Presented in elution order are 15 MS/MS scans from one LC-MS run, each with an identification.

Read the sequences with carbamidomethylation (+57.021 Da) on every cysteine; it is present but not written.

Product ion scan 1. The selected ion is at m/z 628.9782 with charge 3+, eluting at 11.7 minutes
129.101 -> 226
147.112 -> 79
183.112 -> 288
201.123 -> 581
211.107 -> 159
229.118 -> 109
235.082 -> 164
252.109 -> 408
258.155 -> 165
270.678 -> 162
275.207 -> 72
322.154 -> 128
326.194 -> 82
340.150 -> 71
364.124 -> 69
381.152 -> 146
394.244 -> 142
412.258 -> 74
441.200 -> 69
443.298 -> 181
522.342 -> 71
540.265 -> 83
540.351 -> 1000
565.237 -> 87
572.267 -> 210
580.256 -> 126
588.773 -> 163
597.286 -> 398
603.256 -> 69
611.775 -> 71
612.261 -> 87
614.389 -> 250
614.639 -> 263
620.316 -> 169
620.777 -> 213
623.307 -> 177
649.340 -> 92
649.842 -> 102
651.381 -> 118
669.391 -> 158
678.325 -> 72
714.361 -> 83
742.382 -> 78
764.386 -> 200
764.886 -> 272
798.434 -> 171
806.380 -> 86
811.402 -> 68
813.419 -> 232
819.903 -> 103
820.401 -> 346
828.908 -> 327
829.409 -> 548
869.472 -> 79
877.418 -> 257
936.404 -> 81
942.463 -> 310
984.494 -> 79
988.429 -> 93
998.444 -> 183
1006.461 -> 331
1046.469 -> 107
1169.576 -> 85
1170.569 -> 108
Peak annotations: 129.101 is y1-H2O, 147.112 is y1, 201.123 is a2, 211.107 is b2-H2O, 229.118 is b2, 270.678 is y5 2+, 275.207 is y2, 326.194 is y6-H2O 2+, 340.150 is b3-H2O, 394.244 is int(PPAK), 441.200 is b4-H2O, 443.298 is y4, 540.351 is y5, 623.307 is prec-NH3 3+, 649.340 is y12 2+, 649.842 is y12 2+ isotope, 651.381 is y6-H2O, 669.391 is y6, 764.386 is y14 2+, 764.886 is y14 2+ isotope, 798.434 is y7, 819.903 is y15-H2O 2+, 820.401 is y15-NH3 2+, 828.908 is y15 2+, 829.409 is y15 2+ isotope, 869.472 is y8, 984.494 is y9, 998.444 is b9-H2O, 1169.576 is y11
Sequence: EVETEKGQDAEEPPAKK
Posterior probability: 0.99
Runners-up: none
Formula: C79H129N21O32
Explained intensity: 52%

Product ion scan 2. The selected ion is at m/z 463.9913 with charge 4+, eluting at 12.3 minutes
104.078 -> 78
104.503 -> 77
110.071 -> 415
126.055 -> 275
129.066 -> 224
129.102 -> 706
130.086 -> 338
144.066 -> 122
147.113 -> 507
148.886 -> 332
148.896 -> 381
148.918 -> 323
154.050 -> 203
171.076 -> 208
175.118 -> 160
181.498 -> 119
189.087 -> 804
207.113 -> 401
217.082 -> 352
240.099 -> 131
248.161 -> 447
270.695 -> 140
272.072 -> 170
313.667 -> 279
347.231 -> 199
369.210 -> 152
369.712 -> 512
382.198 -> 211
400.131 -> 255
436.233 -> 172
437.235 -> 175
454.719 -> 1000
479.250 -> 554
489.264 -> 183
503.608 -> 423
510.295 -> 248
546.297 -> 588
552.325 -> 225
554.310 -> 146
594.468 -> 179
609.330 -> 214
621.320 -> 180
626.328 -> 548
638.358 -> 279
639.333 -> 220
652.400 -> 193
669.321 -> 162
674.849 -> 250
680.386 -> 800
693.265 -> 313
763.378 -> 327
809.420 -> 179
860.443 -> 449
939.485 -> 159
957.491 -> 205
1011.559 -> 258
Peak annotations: 110.071 is Imm-H, 129.102 is y1-H2O, 130.086 is y1-NH3, 147.113 is y1, 189.087 is a2, 217.082 is b2, 313.667 is y6 2+, 382.198 is y7 2+, 479.250 is y9 2+, 489.264 is y5, 503.608 is y15 3+, 546.297 is y16 3+, 626.328 is y6, 763.378 is y7, 860.443 is y8, 939.485 is y9-H2O, 957.491 is y9
Sequence: SEQVRPAGAPPHHEAAAK
Posterior probability: 0.90
Runners-up: none
Formula: C79H125N27O25
Explained intensity: 41%

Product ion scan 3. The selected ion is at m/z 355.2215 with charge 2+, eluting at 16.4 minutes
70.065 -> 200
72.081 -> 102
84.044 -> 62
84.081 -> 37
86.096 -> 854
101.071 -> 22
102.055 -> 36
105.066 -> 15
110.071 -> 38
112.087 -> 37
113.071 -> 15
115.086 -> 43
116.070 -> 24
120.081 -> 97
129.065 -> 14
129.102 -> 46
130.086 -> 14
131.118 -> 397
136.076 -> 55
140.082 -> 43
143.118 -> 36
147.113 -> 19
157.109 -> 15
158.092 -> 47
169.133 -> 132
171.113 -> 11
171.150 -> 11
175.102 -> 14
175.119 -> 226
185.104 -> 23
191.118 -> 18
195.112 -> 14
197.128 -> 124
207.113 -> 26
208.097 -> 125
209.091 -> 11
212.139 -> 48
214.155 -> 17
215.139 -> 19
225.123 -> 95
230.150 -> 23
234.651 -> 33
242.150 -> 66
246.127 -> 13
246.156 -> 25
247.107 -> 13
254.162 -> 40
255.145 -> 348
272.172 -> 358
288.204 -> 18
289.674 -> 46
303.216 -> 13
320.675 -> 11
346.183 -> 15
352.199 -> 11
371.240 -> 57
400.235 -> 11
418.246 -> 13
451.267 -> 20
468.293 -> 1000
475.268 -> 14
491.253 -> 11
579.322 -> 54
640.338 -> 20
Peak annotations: 70.065 is Imm-P, 72.081 is Imm-V, 112.087 is Imm-R-NH3, 143.118 is a2, 157.109 is y1-H2O, 158.092 is y1-NH3, 169.133 is int(PV-CO), 171.113 is b2, 175.119 is y1, 197.128 is int(PV), 214.155 is a3, 234.651 is y4 2+, 242.150 is b3, 254.162 is y2-H2O, 255.145 is y2-NH3, 272.172 is y2, 371.240 is y3, 451.267 is y4-NH3, 468.293 is y4
Sequence: AVAPVPR
Posterior probability: 0.98
Runners-up: none
Formula: C32H56N10O8
Explained intensity: 53%

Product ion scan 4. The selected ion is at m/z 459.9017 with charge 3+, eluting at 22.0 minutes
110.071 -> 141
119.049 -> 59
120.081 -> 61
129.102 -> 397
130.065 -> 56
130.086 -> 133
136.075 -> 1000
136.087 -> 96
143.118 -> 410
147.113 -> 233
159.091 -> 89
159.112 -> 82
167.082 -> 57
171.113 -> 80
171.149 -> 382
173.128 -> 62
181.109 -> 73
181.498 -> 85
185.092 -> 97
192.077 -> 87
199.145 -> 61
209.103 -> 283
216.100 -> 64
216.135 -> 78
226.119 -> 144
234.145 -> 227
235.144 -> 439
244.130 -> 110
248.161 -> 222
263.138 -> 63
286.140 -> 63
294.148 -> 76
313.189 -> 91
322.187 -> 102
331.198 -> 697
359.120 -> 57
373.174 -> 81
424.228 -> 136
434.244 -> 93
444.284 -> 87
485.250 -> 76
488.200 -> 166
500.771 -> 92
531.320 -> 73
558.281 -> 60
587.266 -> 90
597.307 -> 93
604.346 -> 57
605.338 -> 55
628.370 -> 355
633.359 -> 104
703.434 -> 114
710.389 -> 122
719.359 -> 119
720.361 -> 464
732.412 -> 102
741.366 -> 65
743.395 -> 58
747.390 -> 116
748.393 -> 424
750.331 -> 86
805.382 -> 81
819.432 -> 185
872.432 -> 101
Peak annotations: 129.102 is y1-H2O, 130.086 is y1-NH3, 136.075 is Imm-Y, 147.113 is y1, 216.135 is y2-H2O, 234.145 is y2, 235.144 is a2, 263.138 is b2, 313.189 is y3-H2O, 331.198 is y3, 373.174 is int(DKE), 444.284 is y4, 488.200 is int(DKED), 500.771 is y9 2+, 531.320 is y5, 558.281 is y10 2+, 628.370 is y6, 743.395 is y7, 750.331 is b6, 872.432 is y8
Sequence: YVDKEDPSLPSK
Posterior probability: 0.99
Runners-up: none
Formula: C61H96N14O22
Explained intensity: 45%
Likely co-fragmented peptide: AHLYWTK (2+, m/z 459.75): 209.103 is b2, 248.161 is y2, 322.187 is b3, 485.250 is b4, 597.307 is y4, 710.389 is y5

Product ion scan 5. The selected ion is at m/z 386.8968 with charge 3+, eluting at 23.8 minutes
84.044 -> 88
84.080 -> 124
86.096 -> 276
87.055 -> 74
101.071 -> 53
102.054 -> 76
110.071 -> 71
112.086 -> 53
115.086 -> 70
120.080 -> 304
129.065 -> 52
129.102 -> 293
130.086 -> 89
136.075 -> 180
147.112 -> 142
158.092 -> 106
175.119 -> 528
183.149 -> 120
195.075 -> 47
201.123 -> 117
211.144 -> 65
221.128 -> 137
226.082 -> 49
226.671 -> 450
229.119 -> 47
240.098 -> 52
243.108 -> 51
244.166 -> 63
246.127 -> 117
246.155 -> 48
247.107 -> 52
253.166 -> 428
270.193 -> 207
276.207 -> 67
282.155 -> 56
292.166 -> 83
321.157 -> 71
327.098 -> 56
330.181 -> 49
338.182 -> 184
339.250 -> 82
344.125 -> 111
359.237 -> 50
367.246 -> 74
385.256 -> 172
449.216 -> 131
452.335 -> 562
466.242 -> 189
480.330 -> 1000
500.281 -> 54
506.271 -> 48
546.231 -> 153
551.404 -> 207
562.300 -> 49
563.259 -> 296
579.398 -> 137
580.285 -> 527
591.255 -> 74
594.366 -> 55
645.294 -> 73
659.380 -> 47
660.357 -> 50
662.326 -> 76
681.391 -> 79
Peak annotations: 84.044 is Imm-Q-NH3, 86.096 is Imm-L/I, 87.055 is Imm-N, 101.071 is Imm-Q, 112.086 is Imm-R-NH3, 136.075 is Imm-Y, 158.092 is y1-NH3, 175.119 is y1, 183.149 is int(PL-CO), 211.144 is int(PL), 243.108 is int(NQ), 253.166 is b2-NH3, 270.193 is b2, 321.157 is y2-NH3, 338.182 is y2, 339.250 is a3, 367.246 is b3, 449.216 is y3-NH3, 452.335 is a4, 466.242 is y3, 480.330 is b4, 551.404 is a5, 563.259 is y4-NH3, 579.398 is b5, 580.285 is y4, 662.326 is y5-NH3
Sequence: IRPLVNQYR
Posterior probability: 0.99
Runners-up: none
Formula: C52H87N17O13
Explained intensity: 61%

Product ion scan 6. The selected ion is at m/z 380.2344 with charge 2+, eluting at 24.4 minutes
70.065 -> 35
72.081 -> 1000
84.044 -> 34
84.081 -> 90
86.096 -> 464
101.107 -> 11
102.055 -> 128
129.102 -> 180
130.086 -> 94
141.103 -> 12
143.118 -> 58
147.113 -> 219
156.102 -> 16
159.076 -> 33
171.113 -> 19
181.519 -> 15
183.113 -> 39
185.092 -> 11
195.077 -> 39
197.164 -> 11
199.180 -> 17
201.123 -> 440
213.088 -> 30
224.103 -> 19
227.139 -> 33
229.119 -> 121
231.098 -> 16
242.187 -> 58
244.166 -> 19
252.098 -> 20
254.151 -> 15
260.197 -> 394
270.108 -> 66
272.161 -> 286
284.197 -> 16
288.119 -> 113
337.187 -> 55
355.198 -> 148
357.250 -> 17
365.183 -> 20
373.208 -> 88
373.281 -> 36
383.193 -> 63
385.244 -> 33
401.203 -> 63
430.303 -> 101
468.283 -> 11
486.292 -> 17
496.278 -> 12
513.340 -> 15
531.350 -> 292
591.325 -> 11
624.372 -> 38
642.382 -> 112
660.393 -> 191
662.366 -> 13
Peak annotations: 72.081 is Imm-V, 84.044 is Imm-E-H2O, 84.081 is Imm-K-NH3, 86.096 is Imm-L/I, 101.107 is Imm-K, 102.055 is Imm-E, 129.102 is y1-H2O, 130.086 is y1-NH3, 143.118 is int(GI-CO), 147.113 is y1, 159.076 is int(TG), 171.113 is int(GI), 201.123 is a2, 213.088 is int(ET-H2O), 229.119 is b2, 231.098 is int(ET), 242.187 is y2-H2O, 254.151 is int(TGI-H2O), 260.197 is y2, 270.108 is int(ETG-H2O), 272.161 is int(TGI), 284.197 is int(GIL), 288.119 is int(ETG), 373.281 is y3, 385.244 is int(TGIL), 401.203 is int(ETGI), 430.303 is y4, 513.340 is y5-H2O, 531.350 is y5, 642.382 is y6-H2O, 660.393 is y6
Sequence: VETGILK
Posterior probability: 0.99
Runners-up: none
Formula: C34H62N8O11
Explained intensity: 86%

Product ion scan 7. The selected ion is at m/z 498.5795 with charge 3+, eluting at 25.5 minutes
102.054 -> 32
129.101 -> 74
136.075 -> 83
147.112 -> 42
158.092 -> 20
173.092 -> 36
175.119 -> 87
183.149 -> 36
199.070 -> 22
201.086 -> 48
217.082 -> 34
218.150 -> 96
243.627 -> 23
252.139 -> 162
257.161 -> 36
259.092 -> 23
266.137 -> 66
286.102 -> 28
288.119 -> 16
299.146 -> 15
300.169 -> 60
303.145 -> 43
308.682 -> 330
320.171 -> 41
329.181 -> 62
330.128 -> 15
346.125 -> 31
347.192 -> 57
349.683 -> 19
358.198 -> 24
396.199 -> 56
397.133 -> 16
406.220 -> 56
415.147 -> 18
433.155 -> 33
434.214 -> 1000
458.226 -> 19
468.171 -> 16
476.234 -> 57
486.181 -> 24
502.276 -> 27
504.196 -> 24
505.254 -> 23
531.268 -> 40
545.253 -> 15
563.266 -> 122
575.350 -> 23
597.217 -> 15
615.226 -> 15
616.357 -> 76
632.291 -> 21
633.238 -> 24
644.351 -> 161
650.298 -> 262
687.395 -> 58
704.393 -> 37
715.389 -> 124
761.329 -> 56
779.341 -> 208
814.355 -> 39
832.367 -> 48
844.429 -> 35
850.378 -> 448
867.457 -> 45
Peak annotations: 102.054 is Imm-E, 129.101 is y1-H2O, 136.075 is Imm-Y, 147.112 is y1, 173.092 is int(AE-CO), 199.070 is int(ES-H2O), 201.086 is int(AE), 217.082 is int(ES), 218.150 is y2, 259.092 is int(EE), 266.137 is b4 2+, 288.119 is int(AES), 303.145 is b2-NH3, 320.171 is b2, 329.181 is y3-H2O, 330.128 is int(EEA), 346.125 is int(SEE), 347.192 is y3, 349.683 is b6-NH3 2+, 358.198 is b6 2+, 406.220 is a3, 433.155 is int(ESSE), 434.214 is b3, 458.226 is y4-H2O, 476.234 is y4, 531.268 is b4, 545.253 is y5-H2O, 563.266 is y5, 616.357 is a5, 632.291 is y6-H2O, 644.351 is b5, 650.298 is y6, 687.395 is a6, 715.389 is b6, 761.329 is y7-H2O, 779.341 is y7, 832.367 is y8-H2O, 844.429 is b7, 850.378 is y8
Sequence: YRNPLAESSEEAK
Posterior probability: 0.99
Runners-up: none
Formula: C63H100N18O24
Explained intensity: 76%

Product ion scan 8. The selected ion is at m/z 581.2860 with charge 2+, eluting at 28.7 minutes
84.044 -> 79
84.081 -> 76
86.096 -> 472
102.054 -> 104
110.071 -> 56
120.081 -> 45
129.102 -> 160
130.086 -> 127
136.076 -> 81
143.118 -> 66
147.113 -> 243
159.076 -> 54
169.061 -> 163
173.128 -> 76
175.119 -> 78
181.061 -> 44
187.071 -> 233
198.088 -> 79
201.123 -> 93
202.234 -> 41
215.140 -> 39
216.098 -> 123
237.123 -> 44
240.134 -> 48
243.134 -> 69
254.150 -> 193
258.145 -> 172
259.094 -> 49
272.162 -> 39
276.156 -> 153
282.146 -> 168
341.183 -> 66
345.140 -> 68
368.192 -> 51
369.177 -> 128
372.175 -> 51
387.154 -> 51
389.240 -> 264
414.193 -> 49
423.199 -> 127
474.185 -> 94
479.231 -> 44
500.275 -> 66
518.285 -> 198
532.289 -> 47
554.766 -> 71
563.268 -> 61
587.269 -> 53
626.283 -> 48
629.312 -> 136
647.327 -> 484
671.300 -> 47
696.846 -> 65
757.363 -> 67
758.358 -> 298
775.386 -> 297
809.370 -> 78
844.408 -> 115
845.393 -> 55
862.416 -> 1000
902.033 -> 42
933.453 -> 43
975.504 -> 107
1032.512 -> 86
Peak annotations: 84.044 is Imm-E-H2O, 84.081 is Imm-K-NH3, 86.096 is Imm-L/I, 102.054 is a1, 129.102 is y1-H2O, 130.086 is y1-NH3, 147.113 is y1, 159.076 is a2, 169.061 is b2-H2O, 173.128 is int(LS-CO), 187.071 is b2, 198.088 is int(SQ-H2O), 201.123 is int(LS), 215.140 is int(EL-CO), 216.098 is int(SQ), 243.134 is int(EL), 258.145 is y2-H2O, 259.094 is int(EE), 272.162 is a3, 276.156 is y2, 282.146 is b3-H2O, 345.140 is int(SQE), 369.177 is b4-H2O, 372.175 is int(EEL), 387.154 is int(QEE), 389.240 is y3, 423.199 is y7-NH3 2+, 474.185 is int(SQEE), 500.275 is y4-H2O, 518.285 is y4, 626.283 is b6-H2O, 629.312 is y5-H2O, 647.327 is y5, 758.358 is y6-NH3, 775.386 is y6, 844.408 is y7-H2O, 845.393 is y7-NH3, 862.416 is y7, 975.504 is y8, 1032.512 is y9
Sequence: EGLSQEELEK
Posterior probability: 0.99
Runners-up: none
Formula: C48H80N12O21
Explained intensity: 81%

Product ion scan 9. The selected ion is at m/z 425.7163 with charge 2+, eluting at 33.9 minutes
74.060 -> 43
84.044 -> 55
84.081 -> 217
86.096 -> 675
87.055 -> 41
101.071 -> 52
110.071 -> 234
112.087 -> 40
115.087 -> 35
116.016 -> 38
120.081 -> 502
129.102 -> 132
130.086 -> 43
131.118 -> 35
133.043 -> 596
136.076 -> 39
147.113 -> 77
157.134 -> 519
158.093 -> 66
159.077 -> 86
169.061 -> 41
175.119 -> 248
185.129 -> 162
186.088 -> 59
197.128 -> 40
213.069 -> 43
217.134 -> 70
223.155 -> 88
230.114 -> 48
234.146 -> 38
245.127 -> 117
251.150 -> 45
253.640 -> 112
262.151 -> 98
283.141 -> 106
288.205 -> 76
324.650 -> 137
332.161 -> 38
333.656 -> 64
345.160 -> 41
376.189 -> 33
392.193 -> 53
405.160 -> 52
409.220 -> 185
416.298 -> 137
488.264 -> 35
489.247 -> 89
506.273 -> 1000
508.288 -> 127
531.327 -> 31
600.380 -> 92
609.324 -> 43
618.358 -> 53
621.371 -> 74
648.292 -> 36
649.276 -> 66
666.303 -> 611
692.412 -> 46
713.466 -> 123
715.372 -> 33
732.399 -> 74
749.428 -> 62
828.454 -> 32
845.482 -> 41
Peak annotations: 86.096 is Imm-L/I, 112.087 is Imm-R-NH3, 120.081 is Imm-F, 133.043 is Imm-C(cam), 157.134 is a2, 158.093 is y1-NH3, 175.119 is y1, 185.129 is b2, 245.127 is y2-NH3, 253.640 is y4 2+, 262.151 is y2, 324.650 is y5-H2O 2+, 332.161 is int(PFS), 333.656 is y5 2+, 345.160 is b3, 392.193 is y3-NH3, 405.160 is int(CPF), 409.220 is y3, 488.264 is y4-H2O, 489.247 is y4-NH3, 506.273 is y4, 648.292 is y5-H2O, 649.276 is y5-NH3, 666.303 is y5
Sequence: ALCPFSR
Posterior probability: 0.99
Runners-up: none
Formula: C37H59N11O10S
Explained intensity: 67%
Likely co-fragmented peptide: FPGQLNSDLRK (3+, m/z 425.57): 147.113 is y1, 416.298 is y3, 531.327 is y4, 618.358 is y5, 732.399 is y6, 845.482 is y7

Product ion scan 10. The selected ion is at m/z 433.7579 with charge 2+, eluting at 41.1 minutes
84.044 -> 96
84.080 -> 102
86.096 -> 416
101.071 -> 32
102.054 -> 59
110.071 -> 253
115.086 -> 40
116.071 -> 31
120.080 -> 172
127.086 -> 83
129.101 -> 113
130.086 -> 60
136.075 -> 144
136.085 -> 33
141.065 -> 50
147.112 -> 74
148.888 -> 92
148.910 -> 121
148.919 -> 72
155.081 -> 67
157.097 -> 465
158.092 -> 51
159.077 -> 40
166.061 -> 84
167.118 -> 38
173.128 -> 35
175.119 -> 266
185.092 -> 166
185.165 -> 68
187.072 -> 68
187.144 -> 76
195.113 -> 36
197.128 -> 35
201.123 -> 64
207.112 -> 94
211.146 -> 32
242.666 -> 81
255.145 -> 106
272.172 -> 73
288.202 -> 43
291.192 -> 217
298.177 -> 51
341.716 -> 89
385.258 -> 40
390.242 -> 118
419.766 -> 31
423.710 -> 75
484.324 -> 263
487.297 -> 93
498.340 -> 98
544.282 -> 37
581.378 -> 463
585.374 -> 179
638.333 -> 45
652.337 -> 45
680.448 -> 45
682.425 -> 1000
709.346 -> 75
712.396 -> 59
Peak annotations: 86.096 is Imm-L/I, 157.097 is a2, 158.092 is y1-NH3, 167.118 is int(PP-CO), 173.128 is int(SL-CO), 175.119 is y1, 185.092 is b2, 195.113 is int(PP), 201.123 is int(SL), 211.146 is int(LP), 255.145 is y2-NH3, 272.172 is y2, 298.177 is int(PSL), 341.716 is y6 2+, 385.258 is y3, 390.242 is y7 2+, 498.340 is y4, 585.374 is y5, 682.425 is y6
Sequence: SPPSLLPR
Posterior probability: 0.99
Runners-up: none
Formula: C39H67N11O11
Explained intensity: 47%

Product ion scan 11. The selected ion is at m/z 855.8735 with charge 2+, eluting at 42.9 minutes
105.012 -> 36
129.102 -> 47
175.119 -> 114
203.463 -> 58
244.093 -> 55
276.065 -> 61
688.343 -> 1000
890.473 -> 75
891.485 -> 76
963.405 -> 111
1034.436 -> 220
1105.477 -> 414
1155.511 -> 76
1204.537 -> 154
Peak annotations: 175.119 is y1, 244.093 is b3-H2O, 276.065 is int(CD), 688.343 is y6, 963.405 is y8, 1034.436 is y9, 1105.477 is y10, 1204.537 is y11
Sequence: SSSSSAVAACDPGPFDR
Posterior probability: 0.90
Runners-up: none
Formula: C69H107N21O28S
Explained intensity: 85%

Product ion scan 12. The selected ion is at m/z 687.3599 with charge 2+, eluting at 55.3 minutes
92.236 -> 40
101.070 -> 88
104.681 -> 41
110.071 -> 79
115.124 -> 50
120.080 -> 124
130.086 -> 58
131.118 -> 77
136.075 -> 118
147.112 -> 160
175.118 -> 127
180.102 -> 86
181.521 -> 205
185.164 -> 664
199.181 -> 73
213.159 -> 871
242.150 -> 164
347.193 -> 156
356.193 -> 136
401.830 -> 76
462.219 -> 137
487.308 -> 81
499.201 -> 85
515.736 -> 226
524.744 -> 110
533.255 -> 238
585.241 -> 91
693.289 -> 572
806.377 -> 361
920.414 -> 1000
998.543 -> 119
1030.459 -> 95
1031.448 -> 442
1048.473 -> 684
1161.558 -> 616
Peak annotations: 101.070 is Imm-Q, 130.086 is y1-NH3, 147.112 is y1, 185.164 is a2, 213.159 is b2, 242.150 is int(IQ), 347.193 is y3, 356.193 is int(IQN), 462.219 is y4, 515.736 is y9-H2O 2+, 524.744 is y9 2+, 533.255 is y5, 693.289 is y6, 806.377 is y7, 920.414 is y8, 1030.459 is y9-H2O, 1031.448 is y9-NH3, 1048.473 is y9, 1161.558 is y10
Sequence: VLIQNLCADAEK
Posterior probability: 0.99
Runners-up: none
Formula: C58H100N16O20S
Explained intensity: 82%

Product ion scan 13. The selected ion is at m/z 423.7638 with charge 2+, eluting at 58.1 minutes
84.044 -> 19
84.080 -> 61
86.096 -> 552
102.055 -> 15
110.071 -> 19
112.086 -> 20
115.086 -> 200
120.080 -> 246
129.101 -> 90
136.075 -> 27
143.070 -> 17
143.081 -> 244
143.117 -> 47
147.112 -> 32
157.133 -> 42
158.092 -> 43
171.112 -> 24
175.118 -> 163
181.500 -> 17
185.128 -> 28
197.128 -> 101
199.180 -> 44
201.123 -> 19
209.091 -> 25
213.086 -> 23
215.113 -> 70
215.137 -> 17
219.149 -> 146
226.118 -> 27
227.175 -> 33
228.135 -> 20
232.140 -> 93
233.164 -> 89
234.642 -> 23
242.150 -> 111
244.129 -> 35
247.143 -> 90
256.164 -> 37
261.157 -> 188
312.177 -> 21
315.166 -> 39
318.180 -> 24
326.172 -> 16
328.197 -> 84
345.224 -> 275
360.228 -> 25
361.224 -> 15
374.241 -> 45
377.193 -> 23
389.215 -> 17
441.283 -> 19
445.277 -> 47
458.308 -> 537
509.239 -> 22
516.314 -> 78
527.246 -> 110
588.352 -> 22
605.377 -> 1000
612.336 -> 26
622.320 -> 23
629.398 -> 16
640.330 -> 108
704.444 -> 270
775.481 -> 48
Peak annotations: 86.096 is Imm-L/I, 112.086 is Imm-R-NH3, 115.086 is a2, 120.080 is Imm-F, 143.081 is b2, 143.117 is int(AV-CO), 158.092 is y1-NH3, 171.112 is int(AV), 175.118 is y1, 199.180 is int(II-CO), 215.113 is y2-NH3, 219.149 is int(VF-CO), 227.175 is int(II), 232.140 is y2, 242.150 is b3, 247.143 is int(VF), 318.180 is int(AVF), 328.197 is y3-NH3, 345.224 is y3, 360.228 is int(VFI), 361.224 is a4, 374.241 is int(FII), 389.215 is b4, 441.283 is y4-NH3, 458.308 is y4, 588.352 is y5-NH3, 605.377 is y5, 704.444 is y6, 775.481 is y7
Sequence: AAVFIIGR
Posterior probability: 0.99
Runners-up: none
Formula: C40H67N11O9
Explained intensity: 75%

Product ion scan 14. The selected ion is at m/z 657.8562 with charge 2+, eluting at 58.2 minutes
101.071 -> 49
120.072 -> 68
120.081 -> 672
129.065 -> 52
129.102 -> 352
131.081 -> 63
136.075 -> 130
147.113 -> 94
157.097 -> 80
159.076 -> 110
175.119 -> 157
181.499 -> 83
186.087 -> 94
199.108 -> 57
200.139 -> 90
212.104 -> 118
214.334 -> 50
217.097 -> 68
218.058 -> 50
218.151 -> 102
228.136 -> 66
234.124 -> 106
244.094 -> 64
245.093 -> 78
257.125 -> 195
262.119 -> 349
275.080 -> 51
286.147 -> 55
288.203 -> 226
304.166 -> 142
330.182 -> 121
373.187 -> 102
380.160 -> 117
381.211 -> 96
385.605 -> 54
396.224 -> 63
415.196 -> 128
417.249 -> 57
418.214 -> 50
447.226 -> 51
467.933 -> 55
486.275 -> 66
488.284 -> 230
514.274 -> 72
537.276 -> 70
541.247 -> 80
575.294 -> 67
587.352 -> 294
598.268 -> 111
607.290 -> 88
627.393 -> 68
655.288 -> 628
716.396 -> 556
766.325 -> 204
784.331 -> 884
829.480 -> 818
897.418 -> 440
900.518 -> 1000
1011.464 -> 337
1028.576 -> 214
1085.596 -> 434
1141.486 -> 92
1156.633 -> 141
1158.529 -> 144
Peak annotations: 101.071 is Imm-Q, 131.081 is a2, 159.076 is b2, 175.119 is y1, 212.104 is b3-H2O, 257.125 is int(AGQ), 288.203 is y2, 415.196 is b5, 417.249 is y3, 488.284 is y4, 587.352 is y5, 716.396 is y6, 829.480 is y7, 900.518 is y8, 1028.576 is y9, 1085.596 is y10, 1156.633 is y11
Sequence: ASAGQALEVAELR
Posterior probability: 0.99
Runners-up: none
Formula: C55H95N17O20
Explained intensity: 41%

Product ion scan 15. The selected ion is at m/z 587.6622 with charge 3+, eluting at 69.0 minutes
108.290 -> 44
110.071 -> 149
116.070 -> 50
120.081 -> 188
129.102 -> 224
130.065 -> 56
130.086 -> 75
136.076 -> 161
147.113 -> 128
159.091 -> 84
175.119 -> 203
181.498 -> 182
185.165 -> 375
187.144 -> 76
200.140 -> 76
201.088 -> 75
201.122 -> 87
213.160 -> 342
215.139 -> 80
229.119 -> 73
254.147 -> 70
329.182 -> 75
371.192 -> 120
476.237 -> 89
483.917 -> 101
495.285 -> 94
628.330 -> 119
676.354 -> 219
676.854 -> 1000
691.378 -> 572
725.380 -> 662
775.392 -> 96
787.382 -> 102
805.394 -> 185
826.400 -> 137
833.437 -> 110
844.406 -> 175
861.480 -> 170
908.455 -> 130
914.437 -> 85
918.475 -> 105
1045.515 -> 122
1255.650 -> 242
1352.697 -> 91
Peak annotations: 110.071 is Imm-H, 136.076 is Imm-Y, 175.119 is y1, 185.165 is a2, 213.160 is b2, 628.330 is y11 2+, 676.854 is y12 2+, 725.380 is y13 2+, 908.455 is y8, 1045.515 is y9, 1255.650 is y11, 1352.697 is y12
Sequence: VLVPPPLHESSPLGYR
Posterior probability: 0.90
Runners-up: none
Formula: C82H129N21O22
Explained intensity: 47%

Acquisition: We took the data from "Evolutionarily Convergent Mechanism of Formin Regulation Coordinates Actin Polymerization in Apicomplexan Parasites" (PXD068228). organism=Toxoplasma gondii ME49. The sample: strain: ME49; extract: in-gel tryptic digest. Proteins were cut into peptides with trypsin. Measured on Orbitrap Eclipse.